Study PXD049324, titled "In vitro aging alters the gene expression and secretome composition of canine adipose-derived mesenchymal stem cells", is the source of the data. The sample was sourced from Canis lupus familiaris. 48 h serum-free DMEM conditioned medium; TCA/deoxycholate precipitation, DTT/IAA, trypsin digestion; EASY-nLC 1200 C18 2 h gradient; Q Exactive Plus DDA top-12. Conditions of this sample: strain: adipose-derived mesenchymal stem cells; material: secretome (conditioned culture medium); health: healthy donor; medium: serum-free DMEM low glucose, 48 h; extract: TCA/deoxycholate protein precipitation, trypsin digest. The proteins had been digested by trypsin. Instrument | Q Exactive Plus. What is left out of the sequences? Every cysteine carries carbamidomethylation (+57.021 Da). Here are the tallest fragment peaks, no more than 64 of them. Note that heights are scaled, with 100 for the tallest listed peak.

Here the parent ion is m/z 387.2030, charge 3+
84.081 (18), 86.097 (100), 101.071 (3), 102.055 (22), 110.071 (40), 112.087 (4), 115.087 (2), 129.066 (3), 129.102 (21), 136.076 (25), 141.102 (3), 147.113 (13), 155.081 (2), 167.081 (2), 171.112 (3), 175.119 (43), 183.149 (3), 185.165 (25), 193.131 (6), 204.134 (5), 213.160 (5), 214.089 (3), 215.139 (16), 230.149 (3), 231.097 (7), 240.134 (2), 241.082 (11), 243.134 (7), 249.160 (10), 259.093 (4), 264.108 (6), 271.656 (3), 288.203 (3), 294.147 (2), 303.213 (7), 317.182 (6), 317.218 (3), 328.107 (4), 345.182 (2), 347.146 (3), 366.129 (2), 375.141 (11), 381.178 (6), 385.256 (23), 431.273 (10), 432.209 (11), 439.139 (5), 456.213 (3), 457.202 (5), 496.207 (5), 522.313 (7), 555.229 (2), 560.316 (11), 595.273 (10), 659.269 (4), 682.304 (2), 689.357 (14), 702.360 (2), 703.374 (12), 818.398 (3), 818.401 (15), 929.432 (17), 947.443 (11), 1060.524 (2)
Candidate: VLEEEEQKR, probability 99%
Explained intensity: 56%
Bond coverage: 8 of 8
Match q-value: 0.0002
Measured neutral mass: 1158.587 Da
Residues whose order the peaks leave open: none
Marked peaks: 84.081 imm. K-NH3, 86.097 imm. L/I, 101.071 imm. Q, 102.055 imm. E, 112.087 imm. R-NH3, 175.119 y1, 185.165 a2, 213.160 b2, 215.139 internal-LE-CO, 231.097 internal-EE-CO, 241.082 internal-EE-H2O, 243.134 internal-LE, 259.093 internal-EE, 271.656 y4-H2O²⁺, 303.213 y2, 345.182 y5²⁺, 431.273 y3, 560.316 y4, 689.357 y5, 818.401 y6, 929.432 y7-H2O, 947.443 y7, 1060.524 y8